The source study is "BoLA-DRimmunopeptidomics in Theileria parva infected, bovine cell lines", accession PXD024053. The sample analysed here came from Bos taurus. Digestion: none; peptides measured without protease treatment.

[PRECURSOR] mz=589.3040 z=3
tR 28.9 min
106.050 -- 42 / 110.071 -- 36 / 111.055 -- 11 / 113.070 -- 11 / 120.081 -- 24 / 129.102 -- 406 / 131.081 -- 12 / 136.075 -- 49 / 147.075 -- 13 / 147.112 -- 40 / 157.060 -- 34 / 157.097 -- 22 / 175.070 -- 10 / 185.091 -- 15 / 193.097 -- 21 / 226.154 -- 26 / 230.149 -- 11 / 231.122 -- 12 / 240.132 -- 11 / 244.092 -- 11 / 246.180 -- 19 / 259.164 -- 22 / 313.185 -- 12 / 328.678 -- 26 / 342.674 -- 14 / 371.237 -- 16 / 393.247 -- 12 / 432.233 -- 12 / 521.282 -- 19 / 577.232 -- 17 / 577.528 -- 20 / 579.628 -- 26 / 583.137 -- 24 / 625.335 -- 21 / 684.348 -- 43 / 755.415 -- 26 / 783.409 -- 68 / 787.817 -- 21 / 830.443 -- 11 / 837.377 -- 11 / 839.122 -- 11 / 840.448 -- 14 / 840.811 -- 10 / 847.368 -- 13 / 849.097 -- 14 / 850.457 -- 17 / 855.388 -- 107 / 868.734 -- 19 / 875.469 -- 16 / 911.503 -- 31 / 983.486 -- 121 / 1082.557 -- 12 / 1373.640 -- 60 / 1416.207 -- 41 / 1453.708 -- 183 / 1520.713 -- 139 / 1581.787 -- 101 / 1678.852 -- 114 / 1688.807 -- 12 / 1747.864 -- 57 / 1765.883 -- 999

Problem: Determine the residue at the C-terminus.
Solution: K (lysine).

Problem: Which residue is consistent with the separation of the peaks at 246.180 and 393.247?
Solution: Gap of 147.067 observed, consistent with residue mass 147.068 for phenylalanine (F).

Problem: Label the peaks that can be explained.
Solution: {"1765.883": "prec", "129.102": "y1-H2O", "1453.708": "y12", "1520.713": "b13", "983.486": "y8", "1678.852": "y14", "855.388": "y7", "1581.787": "y13", "783.409": "b7", "1373.640": "b12", "136.075": "immonium Y", "684.348": "b6", "147.112": "y1", "110.071": "immonium H", "911.503": "b8", "755.415": "a7", "120.081": "immonium F", "157.097": "b3 2+", "625.335": "y5", "521.282": "b5", "246.180": "y2", "185.091": "b2", "342.674": "b6 2+", "432.233": "b4-H2O", "313.185": "b3", "1082.557": "y9", "393.247": "y3", "837.377": "y7-H2O"}

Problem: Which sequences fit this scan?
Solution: SPKHAYVKDDTMFVK - near certain, 99%

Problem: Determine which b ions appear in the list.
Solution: b2, b3, b5, b6, b7, b8, b12 and b13.